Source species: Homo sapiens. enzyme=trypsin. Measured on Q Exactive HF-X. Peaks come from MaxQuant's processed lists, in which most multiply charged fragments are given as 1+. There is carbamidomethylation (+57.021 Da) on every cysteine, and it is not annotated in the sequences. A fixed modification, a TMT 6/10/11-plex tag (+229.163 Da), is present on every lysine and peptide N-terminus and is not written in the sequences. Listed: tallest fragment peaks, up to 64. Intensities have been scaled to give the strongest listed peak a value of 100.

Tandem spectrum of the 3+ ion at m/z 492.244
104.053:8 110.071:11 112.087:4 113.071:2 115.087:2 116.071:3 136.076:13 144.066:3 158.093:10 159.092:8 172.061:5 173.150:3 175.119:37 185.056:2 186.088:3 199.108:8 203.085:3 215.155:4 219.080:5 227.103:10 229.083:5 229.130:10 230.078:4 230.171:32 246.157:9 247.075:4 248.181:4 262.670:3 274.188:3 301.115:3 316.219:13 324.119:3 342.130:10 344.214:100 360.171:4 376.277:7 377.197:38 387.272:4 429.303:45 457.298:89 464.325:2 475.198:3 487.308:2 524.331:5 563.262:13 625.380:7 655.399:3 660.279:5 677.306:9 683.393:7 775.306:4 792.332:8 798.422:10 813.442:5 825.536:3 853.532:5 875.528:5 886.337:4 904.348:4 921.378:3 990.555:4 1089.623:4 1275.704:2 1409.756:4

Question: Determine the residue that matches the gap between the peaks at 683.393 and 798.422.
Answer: The distance between the peaks is 115.029, which fits the residue mass of aspartate (D), 115.027.

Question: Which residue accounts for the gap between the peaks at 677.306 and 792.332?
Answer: gap=115.026; residue=aspartate (D); residue mass=115.027

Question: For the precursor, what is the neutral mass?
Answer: Mass (neutral) 1473.710 Da, computed as (m/z − 1.00728) × 3.

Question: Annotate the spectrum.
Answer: 175.119 (y1 +R), 246.157 (y2 +A), 377.197 (y3 +M), 563.262 (y5 +AD), 677.306 (y6 +N), 792.332 (y7 +D), 921.378 (y8 +E), 344.214 (b1 +N), 457.298 (b2 +I), 683.393 (b4 +PE), 798.422 (b5 +D), 158.093 (y1-NH3), 229.130 (y2-NH3), 360.171 (y3-NH3), 475.198 (y4-NH3), 660.279 (y6-NH3), 775.306 (y7-NH3), 904.348 (y8-NH3), 316.219 (a1), 429.303 (a2), 655.399 (a4), 186.088 (internal NA), 199.108 (internal PE-CO), 203.085 (internal MA), 219.080 (internal DM-CO), 227.103 (internal PE), 230.078 (internal DN), 247.075 (internal DM), 301.115 (internal DNA), 324.119 (internal PED-H2O), 342.130 (internal PED), 104.053 (immonium M), 112.087 (immonium R-NH3), 230.171 (whole tag)

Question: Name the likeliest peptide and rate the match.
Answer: NIPEDNADMAR 0.99

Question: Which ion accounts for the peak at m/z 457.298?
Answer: mz=457.298; ion=b2; description=the first 2 residues (NI), charge 1+

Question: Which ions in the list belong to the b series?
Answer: b1, b2, b4 and b5.

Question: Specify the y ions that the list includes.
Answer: y1, y2, y3, y5, y6, y7 and y8.